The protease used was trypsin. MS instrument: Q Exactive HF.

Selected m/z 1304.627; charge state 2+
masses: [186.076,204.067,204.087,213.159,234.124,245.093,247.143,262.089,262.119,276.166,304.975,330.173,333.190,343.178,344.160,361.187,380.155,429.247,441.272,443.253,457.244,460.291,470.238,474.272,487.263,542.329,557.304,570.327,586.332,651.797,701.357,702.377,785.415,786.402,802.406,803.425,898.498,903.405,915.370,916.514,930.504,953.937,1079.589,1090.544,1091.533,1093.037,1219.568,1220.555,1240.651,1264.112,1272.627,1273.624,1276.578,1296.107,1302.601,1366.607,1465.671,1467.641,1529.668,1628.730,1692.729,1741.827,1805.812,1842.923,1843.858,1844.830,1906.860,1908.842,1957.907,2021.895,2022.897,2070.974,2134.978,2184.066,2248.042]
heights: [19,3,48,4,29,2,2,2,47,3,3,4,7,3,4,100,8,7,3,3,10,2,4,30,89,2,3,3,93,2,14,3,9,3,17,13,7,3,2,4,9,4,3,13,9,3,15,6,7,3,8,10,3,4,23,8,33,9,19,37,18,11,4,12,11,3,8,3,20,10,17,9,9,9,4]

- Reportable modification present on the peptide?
  Yep: oxidation on M11 and carbamidomethylation on C13.

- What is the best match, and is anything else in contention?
  1) NFVLLDTLYYM[Oxidation]EC[Carbamidomethyl]KTDVPNTR, probability 99%

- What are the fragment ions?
  internal VL at 213.16; a(2) at 234.12; b(2)-17 at 245.09; internal FV at 247.14; b(2) at 262.12; y(2) at 276.17; a(3) at 333.19; b(3)-18 at 343.18; b(3)-17 at 344.16; b(3) at 361.19; internal VLLD at 441.27; internal LLDT at 443.25; b(4)-17 at 457.24; y(4)-17 at 470.24; b(4) at 474.27; y(4) at 487.26; b(5)-17 at 570.33; y(5) at 586.33; y(6) at 701.36; b(6) at 702.38; b(7)-18 at 785.42; b(7)-17 at 786.40; y(7) at 802.41; b(7) at 803.43; b(8)-18 at 898.50; y(14)^2 at 903.41; b(8) at 916.51; y(8) at 930.50; y(15)^2 at 953.94; b(9) at 1079.59; y(9) at 1090.54; y(10) at 1219.57; parent-64^2 at 1272.63; parent-17^2 at 1296.11; y(11)-64 at 1302.60; y(11) at 1366.61; y(12)-64 at 1465.67; y(12) at 1529.67; y(13)-64 at 1628.73; y(13) at 1692.73; y(14)-64 at 1741.83; y(14) at 1805.81; y(15) at 1906.86; y(16)-64 at 1957.91; y(16) at 2021.90; b(16) at 2022.90; y(17)-64 at 2070.97; y(17) at 2134.98; y(18)-64 at 2184.07; y(18) at 2248.04

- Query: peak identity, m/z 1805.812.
  The ion y(14) accounts for m/z 1805.812: the last 14 residues (LYYMECKTDVPNTR), charge 1+.

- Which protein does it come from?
  Sushi domain-containing protein (DPMN_097607, A0A9D4R5W0), residues 132 to 152.

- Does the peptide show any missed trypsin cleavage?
  1 altogether: after K14.

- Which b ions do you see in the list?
  b2, b3, b4, b6, b7, b8, b9 and b16.